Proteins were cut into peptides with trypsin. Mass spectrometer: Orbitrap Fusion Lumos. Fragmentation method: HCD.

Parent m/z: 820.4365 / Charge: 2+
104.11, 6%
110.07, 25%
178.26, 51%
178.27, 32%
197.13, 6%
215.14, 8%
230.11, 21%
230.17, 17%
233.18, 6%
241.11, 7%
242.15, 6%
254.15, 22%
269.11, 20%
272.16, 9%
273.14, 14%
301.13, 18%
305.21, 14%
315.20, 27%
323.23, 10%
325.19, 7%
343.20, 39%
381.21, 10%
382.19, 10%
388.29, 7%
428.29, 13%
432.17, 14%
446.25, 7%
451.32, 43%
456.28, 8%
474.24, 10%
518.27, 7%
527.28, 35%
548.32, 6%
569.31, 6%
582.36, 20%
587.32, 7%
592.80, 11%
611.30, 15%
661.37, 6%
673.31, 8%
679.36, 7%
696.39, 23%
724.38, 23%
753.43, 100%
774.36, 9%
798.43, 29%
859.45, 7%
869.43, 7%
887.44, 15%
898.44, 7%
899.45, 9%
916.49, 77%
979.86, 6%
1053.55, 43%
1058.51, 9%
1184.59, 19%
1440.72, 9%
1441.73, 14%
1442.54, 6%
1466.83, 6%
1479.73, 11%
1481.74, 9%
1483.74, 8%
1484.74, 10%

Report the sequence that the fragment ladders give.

Converting the precursor at m/z 820.4365 (2+) to neutral mass gives 1638.858 Da.

Take water plus a proton (19.018) as the start and read the y series from the C-terminus:
y1 451.32: +432.30 = K(+304.21)
y2 582.36: +131.04 = M
y4 753.43: +171.07 = possibly G + N (order not shown)
y5 916.49: +163.06 = Y
y6 1053.55: +137.06 = H
y7 1184.59: +131.04 = M
The last y ion falls 455.28 short of MH+, which corresponds to an unread stretch

With a proton (1.007) as the starting point, the b ladder from the N-terminus reads:
b2 215.14: +214.13 = possibly L/I + T (order not shown)
b3 272.16: +57.02 = G
b4 343.20: +71.04 = A
b5 456.28: +113.08 = L/I
b6 587.32: +131.04 = M
b7 724.38: +137.06 = H
b8 887.44: +163.06 = Y
b10 1058.51: +171.07 = possibly G + N (order not shown)
Step from the last b ion to MH+ less water: 563.35 = possibly K(+304.21) + M (order not shown)

These steps get as far as [214.13 Da]GALMHY[171.07 Da]MK[TMTpro], leaving the gaps open. Any L could be I.

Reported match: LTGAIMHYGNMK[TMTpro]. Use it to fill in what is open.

LT weighs 214.132, for the gap of 214.13.
GN weighs 171.064, for the gap of 171.07.
Peptide mass: 1638.855 Da (calculated).

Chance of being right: 0.99
Ions assigned: 110.07 [imm(H)], 197.13 [b2-18], 215.14 [b2], 230.11 [int. TGA], 241.11 [int. MH-28], 242.15 [int. GAI], 254.15 [b3-18], 269.11 [int. MH], 272.16 [b3], 273.14 [int. HY-28], 301.13 [int. HY], 305.21 [intact tag], 315.20 [a4], 325.19 [b4-18], 343.20 [b4], 428.29 [a5], 432.17 [int. MHY], 451.32 [y1], 456.28 [b5], 527.28 [y6^2], 569.31 [b6-18], 582.36 [y2], 587.32 [b6], 592.80 [y7^2], 696.39 [a7], 724.38 [b7], 753.43 [y4], 859.45 [a8], 869.43 [b8-18], 887.44 [b8], 899.45 [y5-17], 916.49 [y5], 1053.55 [y6], 1058.51 [b10], 1184.59 [y7]